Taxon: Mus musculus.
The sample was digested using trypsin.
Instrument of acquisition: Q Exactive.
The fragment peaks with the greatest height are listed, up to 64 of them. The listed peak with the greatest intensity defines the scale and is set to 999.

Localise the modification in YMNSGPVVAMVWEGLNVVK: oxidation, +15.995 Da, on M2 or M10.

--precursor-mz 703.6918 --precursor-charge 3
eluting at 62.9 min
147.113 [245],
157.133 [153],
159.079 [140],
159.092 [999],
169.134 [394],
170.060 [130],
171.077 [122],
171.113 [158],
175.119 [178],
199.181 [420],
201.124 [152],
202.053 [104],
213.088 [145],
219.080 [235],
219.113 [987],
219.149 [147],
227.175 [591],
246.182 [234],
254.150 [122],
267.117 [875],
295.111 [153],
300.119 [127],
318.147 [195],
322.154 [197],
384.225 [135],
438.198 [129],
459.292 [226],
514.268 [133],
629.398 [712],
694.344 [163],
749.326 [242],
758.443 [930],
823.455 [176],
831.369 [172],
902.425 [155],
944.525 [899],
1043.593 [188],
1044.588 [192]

The answer is M10, corresponding to YMNSGPVVAM[Oxidation]VWEGLNVVK. M10 fits b2 at 295.111 and b7 at 749.326; the alternative, M2, fails to.

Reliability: very high
Matched peaks: 147.11 = y1 | 159.09 = W immonium | 171.11 = internal VA | 219.08 = internal AM[Oxidation] | 246.18 = y2 | 254.15 = internal GPV | 267.12 = a2 | 295.11 = b2 | 318.15 = internal VAM[Oxidation] | 384.23 = internal GLNV | 459.29 = y4 | 514.27 = internal PVVAM[Oxidation] | 629.40 = y6 | 749.33 = b7 | 758.44 = y7 | 831.37 = b8-NH3 | 944.53 = y8 | 1043.59 = y9 | 1044.59 = y9 isotope